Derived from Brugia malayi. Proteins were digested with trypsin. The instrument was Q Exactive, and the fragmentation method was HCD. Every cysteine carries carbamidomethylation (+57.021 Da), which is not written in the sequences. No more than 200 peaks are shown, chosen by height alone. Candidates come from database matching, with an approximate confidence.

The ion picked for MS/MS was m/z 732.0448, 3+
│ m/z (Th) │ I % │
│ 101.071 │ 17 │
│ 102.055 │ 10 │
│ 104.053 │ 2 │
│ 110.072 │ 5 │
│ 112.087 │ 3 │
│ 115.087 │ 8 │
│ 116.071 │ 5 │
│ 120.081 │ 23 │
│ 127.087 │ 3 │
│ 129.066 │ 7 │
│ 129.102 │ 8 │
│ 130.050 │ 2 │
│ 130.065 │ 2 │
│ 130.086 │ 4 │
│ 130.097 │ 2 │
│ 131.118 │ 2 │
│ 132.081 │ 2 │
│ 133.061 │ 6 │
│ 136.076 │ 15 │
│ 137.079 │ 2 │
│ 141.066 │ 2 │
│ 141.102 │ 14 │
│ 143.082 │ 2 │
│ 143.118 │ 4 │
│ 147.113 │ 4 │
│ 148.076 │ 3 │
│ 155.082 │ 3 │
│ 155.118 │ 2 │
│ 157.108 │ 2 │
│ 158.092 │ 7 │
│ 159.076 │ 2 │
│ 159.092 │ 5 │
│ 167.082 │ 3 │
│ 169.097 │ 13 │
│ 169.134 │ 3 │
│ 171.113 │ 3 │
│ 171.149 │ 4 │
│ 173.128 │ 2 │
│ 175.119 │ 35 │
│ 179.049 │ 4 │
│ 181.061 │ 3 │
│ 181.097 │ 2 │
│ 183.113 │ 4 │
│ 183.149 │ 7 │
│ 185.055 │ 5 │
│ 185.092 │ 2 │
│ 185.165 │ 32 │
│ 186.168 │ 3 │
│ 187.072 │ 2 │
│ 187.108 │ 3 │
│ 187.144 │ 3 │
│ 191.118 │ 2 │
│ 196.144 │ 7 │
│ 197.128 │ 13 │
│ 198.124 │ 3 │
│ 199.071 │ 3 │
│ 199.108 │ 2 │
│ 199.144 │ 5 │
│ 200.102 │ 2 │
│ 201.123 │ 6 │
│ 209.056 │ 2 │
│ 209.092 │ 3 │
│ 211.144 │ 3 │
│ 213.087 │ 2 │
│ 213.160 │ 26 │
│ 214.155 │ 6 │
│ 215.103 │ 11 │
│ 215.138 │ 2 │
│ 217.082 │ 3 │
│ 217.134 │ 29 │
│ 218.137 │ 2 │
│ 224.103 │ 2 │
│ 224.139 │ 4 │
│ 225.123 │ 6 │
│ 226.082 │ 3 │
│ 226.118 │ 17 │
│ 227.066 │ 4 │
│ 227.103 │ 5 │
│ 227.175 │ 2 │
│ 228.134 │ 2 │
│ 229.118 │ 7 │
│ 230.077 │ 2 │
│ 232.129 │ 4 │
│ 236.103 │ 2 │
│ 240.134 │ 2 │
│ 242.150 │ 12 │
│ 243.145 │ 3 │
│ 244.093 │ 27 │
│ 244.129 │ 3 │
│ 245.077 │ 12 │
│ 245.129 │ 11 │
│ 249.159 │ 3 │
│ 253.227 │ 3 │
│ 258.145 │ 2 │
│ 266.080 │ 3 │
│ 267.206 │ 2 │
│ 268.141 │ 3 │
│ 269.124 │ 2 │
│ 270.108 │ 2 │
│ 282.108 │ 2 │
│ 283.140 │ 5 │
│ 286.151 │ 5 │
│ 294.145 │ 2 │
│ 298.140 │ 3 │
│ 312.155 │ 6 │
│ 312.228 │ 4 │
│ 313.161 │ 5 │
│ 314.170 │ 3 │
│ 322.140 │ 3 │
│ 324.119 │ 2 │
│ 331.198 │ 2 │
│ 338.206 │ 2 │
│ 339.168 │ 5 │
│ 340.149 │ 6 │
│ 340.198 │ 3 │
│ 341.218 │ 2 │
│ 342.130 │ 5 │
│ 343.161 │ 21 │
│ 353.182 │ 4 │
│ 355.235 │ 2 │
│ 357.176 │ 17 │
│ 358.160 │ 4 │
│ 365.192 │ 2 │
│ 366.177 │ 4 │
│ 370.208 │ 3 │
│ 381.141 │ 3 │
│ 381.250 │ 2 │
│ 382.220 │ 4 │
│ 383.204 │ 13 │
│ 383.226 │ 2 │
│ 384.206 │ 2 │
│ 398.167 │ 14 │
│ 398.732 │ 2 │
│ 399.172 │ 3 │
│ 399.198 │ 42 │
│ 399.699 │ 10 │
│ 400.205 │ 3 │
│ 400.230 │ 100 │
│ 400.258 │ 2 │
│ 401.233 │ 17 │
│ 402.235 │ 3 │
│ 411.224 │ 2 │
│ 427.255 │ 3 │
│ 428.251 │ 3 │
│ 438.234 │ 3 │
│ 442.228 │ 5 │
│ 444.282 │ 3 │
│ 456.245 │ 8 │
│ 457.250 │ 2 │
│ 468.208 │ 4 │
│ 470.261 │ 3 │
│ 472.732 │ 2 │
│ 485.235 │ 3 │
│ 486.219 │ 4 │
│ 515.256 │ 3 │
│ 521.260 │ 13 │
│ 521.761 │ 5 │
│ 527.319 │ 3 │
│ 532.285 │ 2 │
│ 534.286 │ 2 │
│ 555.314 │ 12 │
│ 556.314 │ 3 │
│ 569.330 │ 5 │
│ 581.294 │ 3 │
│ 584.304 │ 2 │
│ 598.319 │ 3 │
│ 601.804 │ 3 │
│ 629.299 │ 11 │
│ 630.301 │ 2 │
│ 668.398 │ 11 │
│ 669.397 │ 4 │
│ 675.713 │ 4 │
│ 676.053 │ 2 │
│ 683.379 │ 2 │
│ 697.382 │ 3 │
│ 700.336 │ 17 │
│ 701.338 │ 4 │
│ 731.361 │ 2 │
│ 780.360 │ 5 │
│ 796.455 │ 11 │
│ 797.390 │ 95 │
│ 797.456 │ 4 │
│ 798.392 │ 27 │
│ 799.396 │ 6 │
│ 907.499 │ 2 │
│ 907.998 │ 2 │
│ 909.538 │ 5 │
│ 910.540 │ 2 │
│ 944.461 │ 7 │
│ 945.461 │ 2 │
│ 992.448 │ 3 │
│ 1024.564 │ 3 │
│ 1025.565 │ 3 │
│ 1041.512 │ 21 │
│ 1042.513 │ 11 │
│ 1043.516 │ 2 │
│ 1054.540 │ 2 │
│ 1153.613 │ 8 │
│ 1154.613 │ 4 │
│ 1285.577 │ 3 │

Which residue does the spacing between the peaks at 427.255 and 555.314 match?
The separation is 128.059, consistent with glutamine (Q) at residue mass 128.059.

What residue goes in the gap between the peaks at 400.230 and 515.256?
The separation is 115.026, consistent with aspartate (D) at residue mass 115.027.

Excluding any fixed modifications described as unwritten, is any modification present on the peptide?
Negative.

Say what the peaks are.
400.230: y3, 797.390: y7, 399.198: y7++, 175.119: y1, 185.165: a2, 217.134: internal PF-CO, 798.392: y7 iso1, 244.093: internal DQ, 213.160: b2, 120.081: imm(F), 343.161: internal VDQ, 1041.512: y9, 226.118: internal PQ, 401.233: y3 iso1, 101.071: imm(Q), 357.176: internal DQI, 700.336: y6, 398.167: internal PAND, 141.102: internal PA-CO, 169.097: internal PA, 383.204: y3-NH3, 521.260: y9++, 242.150: internal QI, 555.314: b5, 245.077: internal DE, 796.455: b7, 215.103: internal VD, 1042.513: y9 iso1, 245.129: internal PF, 629.299: y5, 668.398: b6, 399.699: y7++ iso1, 102.055: imm(E), 1153.613: b10, 456.245: internal VDQI, 944.461: y8, 229.118: internal ID, 158.092: y1-NH3, 201.123: internal ID-CO, 340.149: internal IDE-H2O, 214.155: internal QI-CO, 799.396: y7 iso2, 283.140: internal PAN, 342.130: internal DEP, 199.144: internal VV, 286.151: y2-NH3, 909.538: b8, 227.103: internal EP, 442.228: internal VVDQ, 521.761: y9++ iso1, 780.360: y7-NH3, 701.338: y6 iso1, 312.228: b3, 382.220: y3-H2O, 1154.613: b10 iso1, 227.066: internal DE-H2O, 171.149: internal VV-CO, 358.160: internal IDE, 669.397: b6 iso1, 797.456: b7 iso1, 486.219: internal QIDE, 485.235: internal DQIQ, 515.256: y4, 112.087: imm(R-NH3), 527.319: a5, 1025.565: b9 iso1, 556.314: b5 iso1, 198.124: internal PQ-CO, 427.255: b4, 1024.564: b9, 1285.577: y11, 314.170: internal VVD, 400.205: y7++ iso2, 470.261: internal IQID, 187.108: internal VD-CO, 186.168: a2 iso1, 217.082: internal DE-CO, 209.092: internal EP-H2O, 402.235: y3 iso2, 370.208: internal QIQ, 399.172: internal PAND iso1, 157.108: y1-H2O, 218.137: internal PF-CO iso1, 630.301: y5 iso1, 1043.516: y9 iso2, 185.092: internal DP-CO, 457.250: internal VDQI iso1, 230.077: internal ND, 945.461: y8 iso1, 199.108: internal EP-CO, 910.540: b8 iso1, 472.732: y8++, 355.235: internal IQI, 383.226: y3-H2O iso1, 213.087: internal DP, 324.119: internal DEP-H2O, 384.206: y3-NH3 iso1

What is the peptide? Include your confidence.
1. IVVDQIQIDEPFPANDPQR (confidence 0.99)

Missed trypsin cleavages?
No, none.

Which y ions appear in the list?
y1, y3, y4, y5, y6, y7, y8, y9 and y11.

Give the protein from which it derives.
Api5-prov protein, putative (Bm10134, A0A0H5S7N7), residues 219 to 237.

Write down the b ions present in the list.
b2, b3, b4, b5, b6, b7, b8, b9 and b10.